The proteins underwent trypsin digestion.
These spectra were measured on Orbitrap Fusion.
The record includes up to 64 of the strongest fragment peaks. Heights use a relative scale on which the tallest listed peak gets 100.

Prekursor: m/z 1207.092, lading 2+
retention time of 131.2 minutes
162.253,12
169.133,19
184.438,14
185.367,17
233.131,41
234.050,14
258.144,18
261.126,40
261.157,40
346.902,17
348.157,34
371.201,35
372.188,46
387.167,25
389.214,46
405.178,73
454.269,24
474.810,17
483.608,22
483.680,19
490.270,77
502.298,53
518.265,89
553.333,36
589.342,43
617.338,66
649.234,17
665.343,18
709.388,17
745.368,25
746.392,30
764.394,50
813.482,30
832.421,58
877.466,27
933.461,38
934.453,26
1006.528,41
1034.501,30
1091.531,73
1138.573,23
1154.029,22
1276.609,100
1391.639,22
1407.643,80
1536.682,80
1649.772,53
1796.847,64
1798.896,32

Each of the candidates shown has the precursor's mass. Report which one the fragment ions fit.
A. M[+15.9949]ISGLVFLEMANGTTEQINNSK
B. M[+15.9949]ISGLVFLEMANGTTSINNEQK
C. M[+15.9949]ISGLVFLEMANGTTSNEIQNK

The answer is C.

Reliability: firm
Ions assigned:
ion	m/z
y12	1276.609
b5	518.265
y14	1536.682
y13	1407.643
a5	490.270
b4	405.178
y10	1091.531
b6	617.338
y16	1796.847
y7	832.421
y4	502.298
y15	1649.772
b7	764.394
y3	389.214
y3-17	372.188
b9	1006.528
a2	233.131
b2	261.126
y2	261.157
y8	933.461
b6-64	553.333
y3-18	371.201
b3	348.157
y9	1034.501
b7-18	746.392
b8-64	813.482
b4-18	387.167
b5-64	454.269
int(ISG)	258.144